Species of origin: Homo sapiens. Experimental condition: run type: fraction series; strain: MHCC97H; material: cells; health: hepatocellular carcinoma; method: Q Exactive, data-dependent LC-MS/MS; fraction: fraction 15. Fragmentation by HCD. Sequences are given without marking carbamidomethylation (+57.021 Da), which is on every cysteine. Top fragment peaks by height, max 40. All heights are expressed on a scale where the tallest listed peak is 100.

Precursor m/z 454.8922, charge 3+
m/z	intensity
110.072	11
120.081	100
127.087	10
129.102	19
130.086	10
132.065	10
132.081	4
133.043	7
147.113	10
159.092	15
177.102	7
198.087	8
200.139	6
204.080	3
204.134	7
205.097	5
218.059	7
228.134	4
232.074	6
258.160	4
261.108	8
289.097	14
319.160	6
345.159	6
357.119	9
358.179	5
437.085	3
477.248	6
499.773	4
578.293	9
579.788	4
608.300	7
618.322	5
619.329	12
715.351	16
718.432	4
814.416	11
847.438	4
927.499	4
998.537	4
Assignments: 110.072 is imm(H); 120.081 is imm(F); 129.102 is y1-H2O; 130.086 is y1-NH3; 133.043 is imm(C(cam)); 147.113 is y1; 159.092 is imm(W); 177.102 is a2; 204.080 is internal-CA-CO; 205.097 is b2; 218.059 is internal-GC; 232.074 is internal-CA; 289.097 is internal-GCA; 345.159 is internal-CAL; 358.179 is y6++; 477.248 is y4; 499.773 is y9++; 578.293 is y5; 579.788 is y10++; 608.300 is y11++; 715.351 is y6; 814.416 is y7; 927.499 is y8; 998.537 is y9
Matches:
- FGCALVHTSGWK	high
Modifications: only the fixed ones; Precursor error: -0.2 ppm; Explained intensity: 74%; Source protein: Zinc phosphodiesterase ELAC protein 2 (ELAC2, Q9BQ52); Observed mass: 1361.655 Da